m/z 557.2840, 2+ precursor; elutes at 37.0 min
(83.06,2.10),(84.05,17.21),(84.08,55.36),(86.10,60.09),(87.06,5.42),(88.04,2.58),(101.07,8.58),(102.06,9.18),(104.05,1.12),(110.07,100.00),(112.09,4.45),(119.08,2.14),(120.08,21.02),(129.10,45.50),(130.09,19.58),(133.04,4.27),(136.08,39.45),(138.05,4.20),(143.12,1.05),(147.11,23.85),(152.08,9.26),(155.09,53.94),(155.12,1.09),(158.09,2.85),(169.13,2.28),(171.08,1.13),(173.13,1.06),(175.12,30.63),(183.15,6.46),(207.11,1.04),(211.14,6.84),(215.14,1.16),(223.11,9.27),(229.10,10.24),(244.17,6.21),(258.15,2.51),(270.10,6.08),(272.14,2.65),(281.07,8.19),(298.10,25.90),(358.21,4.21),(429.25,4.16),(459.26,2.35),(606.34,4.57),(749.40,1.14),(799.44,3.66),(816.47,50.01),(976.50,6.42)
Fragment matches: 175.12 y1 +R; 459.26 y4 +AVN; 606.34 y5 +F; 816.47 y7 +PI; 976.50 y8 +C(cam); 298.10 b2 +HC(cam); 158.09 y1-NH3; 272.14 y2-NH3; 799.44 y7-NH3; 270.10 a2; 183.15 PI-CO internal; 211.14 PI internal; 358.21 PIF internal; 429.25 PIFA internal; 86.10 imm L/I; 87.06 imm N; 110.07 imm H; 112.09 imm R-NH3; 120.08 imm F; 133.04 imm C(cam)
Best hit: HC(cam)PIFAVNR (confidence 99%)
Mods: carbamidomethylation on C2
Chemical formula: C49H76N16O12S
Cleavages seen: 5 of 8
Precursor neutral mass: 1112.553 Da

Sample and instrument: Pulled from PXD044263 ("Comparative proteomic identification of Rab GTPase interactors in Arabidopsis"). The sample comes from Arabidopsis thaliana. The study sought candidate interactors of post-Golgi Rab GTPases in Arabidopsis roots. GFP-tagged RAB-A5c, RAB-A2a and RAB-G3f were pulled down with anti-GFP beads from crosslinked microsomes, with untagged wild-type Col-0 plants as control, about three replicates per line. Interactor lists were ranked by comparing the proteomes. Recorded for this sample: strain: Col-0; material: roots; treatment: naphthyl acetic acid; dose: 5 µM; time: 3 days after treatment (17 days growth); medium: 0.3x Murashige and Skoog, 1% sucrose, liquid; extract: anti-GFP co-immunoprecipitation of crosslinked microsomes. Protein cleavage by trypsin. Note that the instrument was Q Exactive.